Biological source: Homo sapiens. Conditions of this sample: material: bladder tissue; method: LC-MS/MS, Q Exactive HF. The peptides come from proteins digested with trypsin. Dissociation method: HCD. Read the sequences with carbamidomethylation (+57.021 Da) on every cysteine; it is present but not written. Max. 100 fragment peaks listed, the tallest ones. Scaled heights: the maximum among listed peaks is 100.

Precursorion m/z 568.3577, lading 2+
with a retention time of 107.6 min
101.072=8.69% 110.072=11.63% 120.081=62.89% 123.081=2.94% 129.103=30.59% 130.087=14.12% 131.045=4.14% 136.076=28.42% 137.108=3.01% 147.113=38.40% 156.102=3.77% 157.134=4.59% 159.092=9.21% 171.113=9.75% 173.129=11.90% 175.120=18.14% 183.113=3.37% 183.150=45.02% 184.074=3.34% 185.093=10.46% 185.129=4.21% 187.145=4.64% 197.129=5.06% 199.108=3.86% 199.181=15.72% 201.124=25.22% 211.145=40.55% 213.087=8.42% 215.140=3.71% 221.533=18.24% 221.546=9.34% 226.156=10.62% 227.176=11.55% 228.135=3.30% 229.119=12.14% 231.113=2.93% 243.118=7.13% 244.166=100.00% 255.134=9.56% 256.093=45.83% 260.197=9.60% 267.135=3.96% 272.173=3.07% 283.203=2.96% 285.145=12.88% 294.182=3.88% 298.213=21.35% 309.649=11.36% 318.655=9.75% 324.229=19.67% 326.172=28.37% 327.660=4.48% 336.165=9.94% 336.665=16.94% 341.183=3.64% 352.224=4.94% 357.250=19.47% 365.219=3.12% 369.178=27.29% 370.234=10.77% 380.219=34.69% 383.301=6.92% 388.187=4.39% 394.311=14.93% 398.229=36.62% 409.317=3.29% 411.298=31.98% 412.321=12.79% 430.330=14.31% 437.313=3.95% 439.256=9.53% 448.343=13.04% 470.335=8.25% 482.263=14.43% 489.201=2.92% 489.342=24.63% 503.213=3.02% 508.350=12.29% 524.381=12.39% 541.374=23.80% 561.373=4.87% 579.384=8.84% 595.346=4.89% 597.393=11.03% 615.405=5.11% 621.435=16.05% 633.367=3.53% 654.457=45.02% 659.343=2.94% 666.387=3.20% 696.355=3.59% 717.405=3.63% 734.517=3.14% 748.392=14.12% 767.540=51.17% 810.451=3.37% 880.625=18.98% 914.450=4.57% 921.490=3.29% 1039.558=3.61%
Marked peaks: [(244.166, "y2"), (767.540, "y7"), (256.093, "b2"), (654.457, "y6"), (147.113, "y1"), (411.298, "int. LLLA"), (129.103, "y1-18"), (369.178, "b3"), (489.342, "y9^2"), (541.374, "y5"), (298.213, "int. LLA"), (324.229, "int. PLL"), (357.250, "y3"), (880.625, "y8"), (621.435, "int. PLLLAI"), (482.263, "b4"), (130.087, "y1-17"), (508.350, "int. PLLLA"), (226.156, "y2-18"), (470.335, "y4"), (595.346, "b5"), (131.045, "a1"), (437.313, "int. PLLL"), (341.183, "a3"), (666.387, "b6")]
Likeliest peptide: [+43.0058]-DPLLLAIIPK
Probability correct: 99%
Other candidates: none found
Monoisotopic mass: 1134.7012 Da
Precursor mass error: -0.4 ppm
Cleavages seen: 9 of 9
Source protein: Exportin-5 (XPO5, Q9HAV4)
Position in protein: 387-396
Observed mass: 1134.701 Da
Residues whose order the peaks leave open: none